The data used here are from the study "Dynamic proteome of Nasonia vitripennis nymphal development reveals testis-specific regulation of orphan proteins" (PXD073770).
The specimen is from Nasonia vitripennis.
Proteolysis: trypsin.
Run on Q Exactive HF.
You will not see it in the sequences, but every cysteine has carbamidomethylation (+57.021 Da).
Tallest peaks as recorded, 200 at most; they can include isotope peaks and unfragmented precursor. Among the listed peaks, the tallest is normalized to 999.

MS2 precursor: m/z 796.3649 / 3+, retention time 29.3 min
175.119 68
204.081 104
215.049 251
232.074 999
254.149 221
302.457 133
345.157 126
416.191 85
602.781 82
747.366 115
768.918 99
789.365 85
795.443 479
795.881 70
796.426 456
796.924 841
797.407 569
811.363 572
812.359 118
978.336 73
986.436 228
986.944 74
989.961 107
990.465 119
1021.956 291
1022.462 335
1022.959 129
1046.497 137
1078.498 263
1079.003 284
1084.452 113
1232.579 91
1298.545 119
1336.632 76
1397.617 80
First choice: ACIAAQTHHVDVSGEPQYM(ox)EK
Chance of being right: 0.90
Close rivals: none in contention
Modifications: oxidation on M19
Chemical formula: C100H155N29O35S2
Observed mass: 2386.073 Da
Fragment matches: 204.081 is a2 | 232.074 is b2 | 345.157 is b3 | 416.191 is b4 | 602.781 is b11++ | 747.366 is y6-CH4SO | 811.363 is y6 | 812.359 is y6 M+1 | 986.436 is y17++ | 986.944 is y17++ M+1 | 989.961 is y18-CH4SO++ | 990.465 is y18-CH4SO++ M+1 | 1021.956 is y18++ | 1022.462 is y18++ M+1 | 1022.959 is y18++ M+2 | 1046.497 is y19-CH4SO++ | 1078.498 is y19++ | 1079.003 is y19++ M+1 | 1084.452 is y9 | 1298.545 is y11 | 1397.617 is y12